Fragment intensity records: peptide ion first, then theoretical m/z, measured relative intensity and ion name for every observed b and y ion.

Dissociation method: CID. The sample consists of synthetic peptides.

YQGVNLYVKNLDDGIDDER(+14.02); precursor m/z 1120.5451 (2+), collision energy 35
(318.1772 13)(y2) (349.1506 2)(b3) (433.2041 20)(y3) (448.2191 3)(b4)
(531.2409 5)(y9++) (533.2900 1)(b9++) (548.2311 7)(y4) (562.2620 3)(b5)
(588.2624 4)(y10++) (590.3115 6)(b10++) (646.8535 1)(b11++) (652.3099 5)(y11++)
(661.3151 8)(y5) (675.3461 8)(b6) (701.8441 6)(y12++) (704.3670 21)(b12++)
(718.3366 100)(y6) (783.3757 14)(y13++) (790.3912 9)(b14++) (833.3635 63)(y7)
(838.4094 13)(b7) (896.9392 30)(y15++) (904.4467 6)(b16++) (937.4778 21)(b8)
(946.4734 12)(y16++) (948.3905 25)(y8) (974.9842 39)(y17++) (1026.4814 12)(b18++)
(1039.0134 11)(y18++) (1061.4746 14)(y9) (1065.5728 11)(b9) (1175.5175 61)(y10)
(1179.6157 9)(b10) (1292.6997 13)(b11) (1303.6124 57)(y11) (1402.6809 44)(y12)
(1407.7267 56)(b12) (1522.7537 75)(b13) (1565.7441 34)(y13) (1678.8282 11)(y14)
(1692.8591 4)(b15) (1792.8712 7)(y15) (1807.8861 15)(b16) (1922.9131 30)(b17)
(1948.9611 1)(y17)

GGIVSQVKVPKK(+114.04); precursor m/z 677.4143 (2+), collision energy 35
(228.1343 5)(b3) (261.1557 19)(y1) (327.2027 5)(b4) (389.2507 7)(y2)
(414.2347 5)(b5) (470.8005 1)(y7++) (486.3035 100)(y3) (514.3166 21)(y8++)
(542.2933 9)(b6) (547.3400 1)(b11++) (563.8508 22)(y9++) (585.3719 30)(y4)
(620.3928 15)(y10++) (641.3617 24)(b7) (648.9036 8)(y11++) (713.4669 40)(y5)
(769.4567 7)(b8) (812.5353 28)(y6) (868.5251 86)(b9) (940.5938 8)(y7)
(965.5778 2)(b10) (1027.6259 24)(y8) (1093.6729 8)(b11) (1126.6942 3)(y9)

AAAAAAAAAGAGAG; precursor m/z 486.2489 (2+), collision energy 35
(204.0979 2)(y3) (214.1186 2)(b3) (285.1557 2)(b4) (332.1565 6)(y5)
(356.1928 8)(b5) (403.1936 16)(y6) (427.2299 25)(b6) (474.2307 100)(y7)
(498.2671 31)(b7) (545.2678 25)(y8) (569.3042 17)(b8) (616.3049 8)(y9)
(640.3413 11)(b9) (687.3420 3)(y10) (697.3628 2)(b10) (758.3792 3)(y11)
(768.3999 5)(b11) (825.4213 8)(b12)

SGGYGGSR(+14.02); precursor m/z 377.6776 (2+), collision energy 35
(145.0608 11)(b2) (189.1346 15)(y1) (202.0822 9)(b3) (276.1666 6)(y2)
(277.1401 4)(y5++) (305.6508 57)(y6++) (333.1881 20)(y3) (334.1616 7)(y7++)
(365.1456 44)(b4) (390.2096 100)(y4) (422.1670 8)(b5) (479.1885 2)(b6)
(553.2729 16)(y5) (566.2205 3)(b7) (610.2944 28)(y6) (667.3158 4)(y7)

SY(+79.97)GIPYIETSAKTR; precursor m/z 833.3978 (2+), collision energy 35
(276.1666 1)(y2) (331.0690 11)(b2) (388.0904 23)(b3) (404.2616 2)(y3)
(453.2562 2)(y8++) (475.2987 2)(y4) (501.1745 20)(b4) (562.3307 5)(y5)
(583.3142 21)(y10++) (598.2272 2)(b5) (639.8563 3)(y11++) (663.3784 12)(y6)
(668.3670 9)(y12++) (761.2906 5)(b6) (789.8818 3)(y13++) (792.4210 24)(y7)
(874.3746 4)(b7) (905.5051 12)(y8) (1003.4172 3)(b8) (1068.5684 4)(y9)
(1104.4650 1)(b9) (1165.6212 100)(y10) (1390.6290 1)(b12)

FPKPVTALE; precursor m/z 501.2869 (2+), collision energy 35
(148.0604 12)(y1) (245.1284 4)(b2) (261.1445 27)(y2) (332.1816 4)(y3)
(335.6998 1)(b6++) (371.2183 25)(b7++) (373.2234 7)(b3) (379.2263 1)(y7++)
(427.7604 100)(b8++) (433.2293 6)(y4) (470.2762 6)(b4) (569.3446 10)(b5)
(629.3505 9)(y6) (670.3923 11)(b6) (741.4294 82)(b7) (757.4454 7)(y7)
(854.5134 65)(b8)

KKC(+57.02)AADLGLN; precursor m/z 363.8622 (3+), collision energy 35
(133.0608 9)(y1) (394.2102 2)(b7++) (422.7209 13)(b8++) (479.2629 100)(b9++)